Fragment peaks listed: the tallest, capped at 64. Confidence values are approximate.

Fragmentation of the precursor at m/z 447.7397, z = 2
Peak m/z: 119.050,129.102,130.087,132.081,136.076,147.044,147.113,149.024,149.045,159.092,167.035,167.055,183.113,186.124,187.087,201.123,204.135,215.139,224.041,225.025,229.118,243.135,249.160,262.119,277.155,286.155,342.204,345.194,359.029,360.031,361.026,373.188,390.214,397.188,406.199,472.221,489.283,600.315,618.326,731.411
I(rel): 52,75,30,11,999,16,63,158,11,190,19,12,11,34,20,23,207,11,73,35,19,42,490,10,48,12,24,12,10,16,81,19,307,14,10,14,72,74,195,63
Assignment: YIEVWGK
ID confidence: almost certain
Mods: none
Molecular formula: C44H63N9O11
Bonds covered: 6 of 6
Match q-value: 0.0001
Source protein: NADPH-dependent 7-cyano-7-deazaguanine reductase (queF, O31678)
Position in protein: 116-122
Taxon: Bacillus subtilis
Measured neutral mass: 893.465 Da
Interpreted peaks: 147.113 [y1+] | 204.135 [y2+] | 390.214 [y3+] | 489.283 [y4+] | 618.326 [y5+] | 731.411 [y6+] | 277.155 [b2+] | 406.199 [b3+] | 129.102 [y1-H2O+] | 130.087 [y1-NH3+] | 186.124 [y2-H2O+] | 373.188 [y3-NH3+] | 600.315 [y5-H2O+] | 249.160 [a2+] | 201.123 [int(EV-CO)] | 215.139 [int(IE-CO)] | 229.118 [int(EV)] | 243.135 [int(IE)] | 286.155 [int(VW)] | 342.204 [int(IEV)] | 472.221 [int(EVWG)] | 136.076 [Y immonium] | 159.092 [W immonium]

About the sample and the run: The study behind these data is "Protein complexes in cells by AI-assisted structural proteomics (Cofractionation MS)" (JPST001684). The analysed material came from Bacillus subtilis subsp. subtilis str. 168. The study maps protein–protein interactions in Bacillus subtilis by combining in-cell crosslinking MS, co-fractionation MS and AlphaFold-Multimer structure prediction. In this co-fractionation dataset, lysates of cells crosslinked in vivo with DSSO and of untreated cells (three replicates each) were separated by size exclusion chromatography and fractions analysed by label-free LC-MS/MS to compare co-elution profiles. The digest was prepared with trypsin. The instrument in this experiment was Q Exactive.